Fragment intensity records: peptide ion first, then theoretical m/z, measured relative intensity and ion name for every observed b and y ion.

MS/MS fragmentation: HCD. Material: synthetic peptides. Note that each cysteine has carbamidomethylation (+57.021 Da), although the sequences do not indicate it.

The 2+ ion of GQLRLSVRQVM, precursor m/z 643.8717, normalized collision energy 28
peak 150.058 19 y1
peak 186.087 34 b2
peak 249.127 14 y2
peak 299.171 13 b3
peak 455.272 20 b4
peak 455.783 68 b8^2+
peak 519.812 33 b9^2+
peak 569.346 100 b10^2+
peak 615.361 12 y10^2+
peak 719.387 24 y6
peak 754.457 14 b7
peak 832.471 25 y7

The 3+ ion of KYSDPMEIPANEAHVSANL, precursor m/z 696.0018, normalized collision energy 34
peak 132.102 40 y1
peak 246.145 15 y2
peak 292.166 9 b2
peak 379.198 5 b3
peak 426.184 6 b7^2+
peak 494.225 70 b4
peak 561.781 22 y11^2+
peak 591.277 17 b5
peak 640.341 14 y6
peak 688.314 5 b12^2+
peak 711.378 5 y7
peak 722.318 30 b6
peak 792.362 21 b14^2+
peak 841.896 7 b15^2+
peak 851.360 100 b7
peak 885.412 8 b16^2+
peak 954.464 9 y9
peak 964.444 60 b8
peak 1025.501 6 y10
peak 1122.554 24 y11

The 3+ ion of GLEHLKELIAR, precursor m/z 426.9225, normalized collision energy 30
peak 171.113 33 b2
peak 175.119 33 y1
peak 180.124 2 y3^2+
peak 236.666 5 y4^2+
peak 246.156 71 y2
peak 359.240 100 y3
peak 365.235 13 y6^2+
peak 404.222 14 b7^2+
peak 421.777 10 y7^2+
peak 437.214 18 b4
peak 460.764 10 b8^2+
peak 472.324 87 y4
peak 490.306 65 y8^2+
peak 550.298 25 b5
peak 554.827 85 y9^2+
peak 601.367 85 y5
peak 611.369 7 y10^2+
peak 678.393 9 b6
peak 729.462 64 y6
peak 807.436 10 b7
peak 842.546 56 y7
peak 920.520 6 b8

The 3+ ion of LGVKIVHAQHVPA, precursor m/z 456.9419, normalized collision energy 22
peak 171.113 2 b2
peak 187.108 93 y2
peak 270.181 1 b3
peak 286.176 3 y3
peak 311.669 1 y6^2+
peak 374.247 4 b7^2+
peak 380.198 1 y7^2+
peak 398.276 1 b4
peak 409.766 1 b8^2+
peak 423.235 1 y4
peak 473.795 2 b9^2+
peak 486.275 1 y9^2+
peak 511.360 1 b5
peak 542.325 50 b10^2+
peak 550.322 2 y10^2+
peak 591.859 100 b11^2+
peak 610.429 1 b6
peak 622.331 1 y6
peak 628.367 5 y12^2+
peak 747.488 1 b7
peak 818.525 1 b8
peak 946.583 1 b9
peak 1083.642 1 b10

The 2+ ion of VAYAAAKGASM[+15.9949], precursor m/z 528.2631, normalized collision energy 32
peak 166.053 20 y1
peak 171.113 36 b2
peak 253.085 12 y2
peak 334.176 24 b3
peak 381.144 6 y4
peak 405.213 6 b4
peak 443.210 11 y9^2+
peak 509.239 25 y5
peak 580.276 37 y6
peak 651.313 100 y7
peak 722.350 78 y8
peak 885.413 40 y9
peak 956.451 18 y10

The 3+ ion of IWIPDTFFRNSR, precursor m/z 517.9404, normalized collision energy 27
peak 175.119 1 y1
peak 300.171 34 b2
peak 376.194 1 y3
peak 413.255 2 b3
peak 464.243 12 y7^2+
peak 521.757 2 y8^2+
peak 570.283 100 y9^2+
peak 626.825 90 y10^2+
peak 719.865 32 y11^2+
peak 1139.559 1 y9

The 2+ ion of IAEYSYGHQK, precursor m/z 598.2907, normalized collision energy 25
peak 147.113 8 y1
peak 185.128 98 b2
peak 275.171 16 y2
peak 314.171 57 b3
peak 316.661 1 y5^2+
peak 360.177 1 y6^2+
peak 412.230 8 y3
peak 441.709 12 y7^2+
peak 469.252 23 y4
peak 477.234 8 b4
peak 506.230 75 y8^2+
peak 525.238 1 b9^2+
peak 541.749 100 y9^2+
peak 564.266 4 b5
peak 632.315 28 y5
peak 719.347 62 y6
peak 727.330 2 b6
peak 784.351 1 b7
peak 882.410 62 y7
peak 921.410 8 b8
peak 1011.453 65 y8
peak 1049.469 5 b9
peak 1082.490 31 y9

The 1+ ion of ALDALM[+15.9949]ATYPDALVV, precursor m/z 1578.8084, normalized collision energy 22
peak 613.356 33 y6
peak 631.312 8 b6
peak 702.349 13 b7
peak 776.419 29 y7
peak 803.397 21 b8
peak 966.460 100 b9
peak 1095.539 7 y10
peak 1178.540 7 b11
peak 1249.577 20 b12
peak 1362.661 37 b13
peak 1461.729 35 b14

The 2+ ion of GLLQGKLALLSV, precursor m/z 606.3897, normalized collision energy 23
peak 118.086 6 y1
peak 171.113 9 b2
peak 205.118 100 y2
peak 284.197 20 b3
peak 318.202 20 y3
peak 391.250 3 b8^2+
peak 412.255 10 b4
peak 431.286 7 y4
peak 447.792 20 b9^2+
peak 464.795 6 y9^2+
peak 469.277 2 b5
peak 502.324 2 y5
peak 504.334 27 b10^2+
peak 521.337 27 y10^2+
peak 547.850 30 b11^2+
peak 597.372 27 b6
peak 615.408 1 y6
peak 710.456 7 b7
peak 743.503 3 y7
peak 781.493 21 b8
peak 800.524 34 y8
peak 894.577 69 b9
peak 928.583 25 y9
peak 1007.661 85 b10
peak 1041.667 6 y10
peak 1094.693 7 b11

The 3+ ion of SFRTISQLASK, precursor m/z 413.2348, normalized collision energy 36
peak 147.113 50 y1
peak 196.108 5 b3^2+
peak 209.637 1 y4^2+
peak 234.145 100 y2
peak 235.108 8 b2
peak 246.632 5 b4^2+
peak 303.174 3 b5^2+
peak 305.182 70 y3
peak 346.690 3 b6^2+
peak 391.209 48 b3
peak 410.719 1 b7^2+
peak 418.266 39 y4
peak 492.257 53 b4
peak 502.298 2 y9^2+
peak 546.325 5 y5
peak 605.341 25 b5
peak 633.357 16 y6
peak 692.373 15 b6
peak 820.431 16 b7

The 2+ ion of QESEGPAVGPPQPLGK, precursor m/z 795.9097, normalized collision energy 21
peak 147.113 12 y1
peak 204.134 8 y2
peak 258.108 7 b2
peak 414.271 39 y4
peak 474.183 9 b4
peak 531.205 13 b5
peak 667.359 8 y14^2+
peak 699.294 13 b7
peak 736.435 30 y7
peak 793.457 100 y8
peak 798.363 62 b8
peak 855.384 20 b9
peak 892.525 9 y9
peak 1060.615 24 y11
peak 1117.636 22 y12
peak 1177.548 18 b12